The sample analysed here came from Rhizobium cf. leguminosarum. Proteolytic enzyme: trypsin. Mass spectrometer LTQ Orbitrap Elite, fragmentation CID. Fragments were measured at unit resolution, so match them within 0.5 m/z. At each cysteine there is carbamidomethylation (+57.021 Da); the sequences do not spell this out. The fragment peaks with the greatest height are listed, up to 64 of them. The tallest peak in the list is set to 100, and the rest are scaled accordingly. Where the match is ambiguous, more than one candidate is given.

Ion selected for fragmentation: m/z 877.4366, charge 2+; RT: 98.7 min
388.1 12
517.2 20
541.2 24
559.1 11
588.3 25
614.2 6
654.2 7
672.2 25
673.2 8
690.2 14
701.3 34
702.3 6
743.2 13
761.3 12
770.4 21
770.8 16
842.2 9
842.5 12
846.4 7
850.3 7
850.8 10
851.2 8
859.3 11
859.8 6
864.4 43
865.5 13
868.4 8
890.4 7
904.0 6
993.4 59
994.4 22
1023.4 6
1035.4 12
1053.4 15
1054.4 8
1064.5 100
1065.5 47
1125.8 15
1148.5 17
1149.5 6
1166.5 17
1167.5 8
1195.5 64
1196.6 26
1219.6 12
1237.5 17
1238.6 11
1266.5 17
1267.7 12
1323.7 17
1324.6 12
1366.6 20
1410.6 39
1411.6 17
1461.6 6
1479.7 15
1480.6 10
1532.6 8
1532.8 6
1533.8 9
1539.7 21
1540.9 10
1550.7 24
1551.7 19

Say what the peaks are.
y4 (388.1), y5 (517.2), y6 (588.3), y7 (701.3), y8 (864.4), y9 (993.4), y10 (1064.5), y11 (1195.5), y12 (1266.5), y13 (1323.7), y14 (1410.6), y15 (1539.7), y15^2+ (770.4), b6 (559.1), b7 (690.2), b8 (761.3), b9 (890.4), b10 (1053.4), b11 (1166.5), b12 (1237.5), b13 (1366.6), b14 (1479.7), b15 (1550.7), y8-H2O (846.4), b6-H2O (541.2), b7-H2O (672.2), b8-H2O (743.2), b10-H2O (1035.4), b11-H2O (1148.5), b14-H2O (1461.6), b15-H2O (1532.6), precursor-H2O^2+ (868.4), b7-H2O isotope (673.2), y7 isotope (702.3), y8 isotope (865.5), y9 isotope (994.4), b10 isotope (1054.4), y10 isotope (1065.5), b11-H2O isotope (1149.5), b11 isotope (1167.5), y11 isotope (1196.6), b12 isotope (1238.6), y12 isotope (1267.7), y13 isotope (1324.6), y14 isotope (1411.6), b14 isotope (1480.6), y15 isotope (1540.9), b15 isotope (1551.7)

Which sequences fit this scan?
TLESGAMAEYLAELAGK, high, 99%

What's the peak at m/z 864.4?
m/z 864.4 is assigned as y8, that is, the last 8 residues (YLAELAGK), charge 1+.

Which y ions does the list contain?
y4, y5, y6, y7, y8, y9, y10, y11, y12, y13, y14 and y15.